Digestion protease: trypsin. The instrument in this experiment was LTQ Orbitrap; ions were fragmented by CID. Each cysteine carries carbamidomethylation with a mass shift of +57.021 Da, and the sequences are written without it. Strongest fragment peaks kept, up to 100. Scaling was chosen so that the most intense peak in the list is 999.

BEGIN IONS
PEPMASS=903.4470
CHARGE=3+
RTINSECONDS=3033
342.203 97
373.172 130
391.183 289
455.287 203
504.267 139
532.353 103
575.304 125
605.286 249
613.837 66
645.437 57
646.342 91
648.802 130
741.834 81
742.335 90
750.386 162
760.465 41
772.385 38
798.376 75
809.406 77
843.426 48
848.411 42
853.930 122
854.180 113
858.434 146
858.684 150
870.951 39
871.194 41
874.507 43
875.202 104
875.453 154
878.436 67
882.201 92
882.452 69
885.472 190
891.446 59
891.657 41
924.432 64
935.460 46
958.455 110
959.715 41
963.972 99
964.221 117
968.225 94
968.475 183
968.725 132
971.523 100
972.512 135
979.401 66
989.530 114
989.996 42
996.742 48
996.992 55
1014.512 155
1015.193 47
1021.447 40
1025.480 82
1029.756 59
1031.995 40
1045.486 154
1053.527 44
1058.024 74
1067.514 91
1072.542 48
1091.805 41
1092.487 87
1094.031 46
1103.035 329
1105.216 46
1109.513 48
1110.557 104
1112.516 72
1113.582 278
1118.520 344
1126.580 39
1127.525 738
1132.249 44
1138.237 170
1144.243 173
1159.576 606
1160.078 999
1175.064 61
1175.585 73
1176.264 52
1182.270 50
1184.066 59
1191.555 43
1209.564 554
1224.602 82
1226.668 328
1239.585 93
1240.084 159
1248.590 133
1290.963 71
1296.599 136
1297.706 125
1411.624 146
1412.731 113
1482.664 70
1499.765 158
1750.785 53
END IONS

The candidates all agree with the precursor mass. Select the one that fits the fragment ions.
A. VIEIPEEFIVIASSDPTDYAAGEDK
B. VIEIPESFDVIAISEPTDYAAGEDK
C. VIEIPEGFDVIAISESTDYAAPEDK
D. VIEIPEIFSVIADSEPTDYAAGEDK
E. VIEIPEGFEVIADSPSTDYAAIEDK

E, sequence VIEIPEGFEVIADSPSTDYAAIEDK.

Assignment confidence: 99%
Peak annotations:
342.20: b3
373.17: y3-H2O
391.18: y3
455.29: b4
504.27: y4
575.30: y5
605.29: y11^2+
646.34: y6
648.80: y12^2+
741.83: y14^2+
742.34: y14^2+ isotope
798.38: y15^2+
809.41: y7
885.47: b8
924.43: y8
1014.51: b9
1025.48: y9
1112.52: y10
1113.58: b10
1118.52: y21-H2O^2+
1127.53: y21^2+
1175.06: y22-H2O^2+
1184.07: y22^2+
1191.56: y11-H2O
1209.56: y11
1226.67: b11
1239.59: y23-H2O^2+
1240.08: y23-NH3^2+
1248.59: y23^2+
1296.60: y12
1297.71: b12
1411.62: y13
1412.73: b13
1482.66: y14
1499.77: b14